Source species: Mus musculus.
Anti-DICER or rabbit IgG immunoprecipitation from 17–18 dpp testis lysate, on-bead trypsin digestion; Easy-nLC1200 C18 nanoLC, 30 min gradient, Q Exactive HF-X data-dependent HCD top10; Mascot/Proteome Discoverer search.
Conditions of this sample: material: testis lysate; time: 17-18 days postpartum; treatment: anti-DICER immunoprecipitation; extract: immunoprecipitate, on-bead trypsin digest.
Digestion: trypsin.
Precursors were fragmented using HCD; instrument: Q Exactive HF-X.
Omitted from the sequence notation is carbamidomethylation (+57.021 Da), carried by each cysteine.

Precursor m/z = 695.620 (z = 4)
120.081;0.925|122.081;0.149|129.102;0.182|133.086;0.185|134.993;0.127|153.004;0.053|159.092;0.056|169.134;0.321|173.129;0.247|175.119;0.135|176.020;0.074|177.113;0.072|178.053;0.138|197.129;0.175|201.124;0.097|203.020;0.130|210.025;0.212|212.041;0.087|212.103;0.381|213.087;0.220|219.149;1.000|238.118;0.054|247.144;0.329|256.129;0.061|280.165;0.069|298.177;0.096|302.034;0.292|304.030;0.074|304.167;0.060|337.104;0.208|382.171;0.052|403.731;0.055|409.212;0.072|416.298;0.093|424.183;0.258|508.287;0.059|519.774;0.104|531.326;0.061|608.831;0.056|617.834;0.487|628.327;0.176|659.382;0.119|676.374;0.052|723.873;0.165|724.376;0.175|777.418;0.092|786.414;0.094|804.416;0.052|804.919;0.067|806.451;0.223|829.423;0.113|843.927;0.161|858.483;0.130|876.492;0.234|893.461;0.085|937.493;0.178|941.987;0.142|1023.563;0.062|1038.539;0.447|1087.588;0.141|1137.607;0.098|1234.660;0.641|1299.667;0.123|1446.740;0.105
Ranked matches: {"VFGPTIVAHTVPNPDPVTMFQDIKR": 0.99}
Explained intensity: 67%
Organism: Mus musculus
Neutral mass: 2778.451 Da
Assignments: 219.149 [a2], 120.081 [imm. F], 1234.660 [y10], 617.834 [y10^2], 1038.539 [y8], 212.103 [int(PN)], 247.144 [b2], 169.134 [int(VP-28)], 424.183 [int(PNPD)], 173.129 [int(TV-28)], 806.451 [y6], 213.087 [int(PD)], 937.493 [y7], 197.129 [int(VP)], 724.376 [y12^2 isotope], 723.873 [y12^2], 175.119 [y1], 659.382 [y5], 829.423 [y14^2], 1446.740 [y12], 519.774 [y8^2], 1137.607 [y9], 201.124 [int(TV)], 298.177 [int(TVP)], 416.298 [y3], 280.165 [int(TVP-18)], 1023.563 [b10], 531.326 [y4], 256.129 [int(GPT)], 304.167 [b3], 608.831 [y10-18^2], 403.731 [y6^2], 238.118 [int(GPT-18)]